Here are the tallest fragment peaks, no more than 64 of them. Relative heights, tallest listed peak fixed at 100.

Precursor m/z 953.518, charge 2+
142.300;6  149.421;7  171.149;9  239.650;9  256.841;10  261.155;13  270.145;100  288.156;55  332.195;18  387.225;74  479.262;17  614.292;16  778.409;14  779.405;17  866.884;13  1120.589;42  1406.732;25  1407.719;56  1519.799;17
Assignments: 261.155 -> y2 | 270.145 -> b3-H2O | 288.156 -> b3 | 332.195 -> y3 | 387.225 -> b4 | 479.262 -> y4 | 778.409 -> y7 | 1120.589 -> y11 | 1406.732 -> y14 | 1519.799 -> y15
Peptide: STVVIGQTGSVVGEIFANK
Match probability: 90%
Modifications: none; Explained intensity: 72%; Cleavages seen: 8 of 18; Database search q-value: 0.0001

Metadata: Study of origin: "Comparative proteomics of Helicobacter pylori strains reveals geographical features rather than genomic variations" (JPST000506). Proteolytic enzyme: trypsin.